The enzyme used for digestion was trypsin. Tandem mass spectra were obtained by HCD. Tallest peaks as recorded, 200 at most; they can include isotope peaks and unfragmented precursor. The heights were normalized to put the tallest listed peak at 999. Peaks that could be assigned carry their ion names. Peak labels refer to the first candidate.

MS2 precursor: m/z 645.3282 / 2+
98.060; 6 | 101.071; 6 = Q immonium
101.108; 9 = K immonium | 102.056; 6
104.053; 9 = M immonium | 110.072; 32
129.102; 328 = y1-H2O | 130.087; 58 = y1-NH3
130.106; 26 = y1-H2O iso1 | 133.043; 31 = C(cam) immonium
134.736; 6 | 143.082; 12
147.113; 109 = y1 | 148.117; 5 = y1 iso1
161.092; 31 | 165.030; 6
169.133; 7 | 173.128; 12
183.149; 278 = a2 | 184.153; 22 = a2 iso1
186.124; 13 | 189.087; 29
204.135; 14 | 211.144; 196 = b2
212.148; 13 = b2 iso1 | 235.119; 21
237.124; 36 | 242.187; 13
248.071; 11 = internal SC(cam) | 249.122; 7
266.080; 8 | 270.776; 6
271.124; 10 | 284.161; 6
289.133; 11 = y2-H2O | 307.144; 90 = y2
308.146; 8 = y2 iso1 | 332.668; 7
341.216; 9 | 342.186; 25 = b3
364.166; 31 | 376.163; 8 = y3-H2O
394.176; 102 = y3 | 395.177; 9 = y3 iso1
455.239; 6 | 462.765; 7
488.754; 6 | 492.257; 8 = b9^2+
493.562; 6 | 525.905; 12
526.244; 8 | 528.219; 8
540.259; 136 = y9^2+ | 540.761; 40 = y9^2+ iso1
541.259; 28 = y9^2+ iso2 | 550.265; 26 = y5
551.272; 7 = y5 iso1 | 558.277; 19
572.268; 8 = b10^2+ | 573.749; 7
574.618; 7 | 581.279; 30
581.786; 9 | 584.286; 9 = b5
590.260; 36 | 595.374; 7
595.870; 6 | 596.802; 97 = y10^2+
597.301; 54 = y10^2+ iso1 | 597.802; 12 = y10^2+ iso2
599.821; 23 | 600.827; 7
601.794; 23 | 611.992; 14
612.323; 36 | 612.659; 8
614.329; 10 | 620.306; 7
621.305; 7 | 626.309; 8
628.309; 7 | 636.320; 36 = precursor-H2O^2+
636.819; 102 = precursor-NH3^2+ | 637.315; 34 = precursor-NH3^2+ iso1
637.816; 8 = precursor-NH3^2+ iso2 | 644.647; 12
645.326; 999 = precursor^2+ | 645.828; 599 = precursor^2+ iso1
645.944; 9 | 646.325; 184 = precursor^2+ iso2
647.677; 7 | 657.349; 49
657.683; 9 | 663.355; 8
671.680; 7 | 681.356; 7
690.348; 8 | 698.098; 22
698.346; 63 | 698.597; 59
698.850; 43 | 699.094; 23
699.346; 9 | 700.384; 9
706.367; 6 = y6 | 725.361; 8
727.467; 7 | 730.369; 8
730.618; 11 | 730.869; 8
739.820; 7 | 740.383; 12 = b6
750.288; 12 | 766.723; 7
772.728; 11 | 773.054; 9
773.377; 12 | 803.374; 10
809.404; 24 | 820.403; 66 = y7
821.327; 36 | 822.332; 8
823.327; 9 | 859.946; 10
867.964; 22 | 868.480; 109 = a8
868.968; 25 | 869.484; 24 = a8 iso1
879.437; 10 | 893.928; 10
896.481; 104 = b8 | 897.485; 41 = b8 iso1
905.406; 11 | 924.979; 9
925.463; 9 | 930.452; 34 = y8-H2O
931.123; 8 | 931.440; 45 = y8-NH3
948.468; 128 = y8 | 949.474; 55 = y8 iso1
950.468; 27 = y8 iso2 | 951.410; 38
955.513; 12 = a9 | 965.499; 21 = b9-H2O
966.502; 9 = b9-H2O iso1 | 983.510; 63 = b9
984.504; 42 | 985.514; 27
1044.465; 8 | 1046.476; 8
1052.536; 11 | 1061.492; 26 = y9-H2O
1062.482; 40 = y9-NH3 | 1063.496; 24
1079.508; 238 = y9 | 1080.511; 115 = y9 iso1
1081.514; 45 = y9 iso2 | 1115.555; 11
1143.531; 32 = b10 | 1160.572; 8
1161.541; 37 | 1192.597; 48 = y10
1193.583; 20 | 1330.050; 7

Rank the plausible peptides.
PLMQNRGVSC(cam)K
Match confidence: very strong
Alternatives: n/a